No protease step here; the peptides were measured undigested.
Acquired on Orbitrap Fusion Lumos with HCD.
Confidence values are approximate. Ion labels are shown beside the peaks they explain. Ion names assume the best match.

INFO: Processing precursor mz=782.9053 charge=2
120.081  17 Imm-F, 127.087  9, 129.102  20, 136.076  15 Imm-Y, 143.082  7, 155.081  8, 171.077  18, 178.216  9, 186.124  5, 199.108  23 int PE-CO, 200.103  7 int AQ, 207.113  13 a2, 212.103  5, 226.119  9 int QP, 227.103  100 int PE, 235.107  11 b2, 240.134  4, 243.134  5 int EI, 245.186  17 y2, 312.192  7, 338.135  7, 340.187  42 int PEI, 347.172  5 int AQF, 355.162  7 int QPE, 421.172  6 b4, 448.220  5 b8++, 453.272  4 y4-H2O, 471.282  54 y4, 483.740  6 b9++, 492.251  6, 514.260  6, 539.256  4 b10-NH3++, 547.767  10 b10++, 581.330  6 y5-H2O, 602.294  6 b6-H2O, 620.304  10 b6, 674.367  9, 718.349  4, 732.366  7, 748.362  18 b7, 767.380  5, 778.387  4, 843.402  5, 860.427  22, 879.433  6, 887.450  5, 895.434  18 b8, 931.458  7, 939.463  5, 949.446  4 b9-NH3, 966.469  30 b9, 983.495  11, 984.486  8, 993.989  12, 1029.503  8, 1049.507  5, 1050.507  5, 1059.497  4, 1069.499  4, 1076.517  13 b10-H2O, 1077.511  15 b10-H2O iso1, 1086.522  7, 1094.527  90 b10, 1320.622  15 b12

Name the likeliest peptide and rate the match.
YAGEKAQFAQPEIL (0.99)

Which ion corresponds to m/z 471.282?
m/z 471.282 = y4; the last 4 residues (PEIL), charge 1+.

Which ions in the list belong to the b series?
b2, b4, b6, b7, b8, b9, b10 and b12.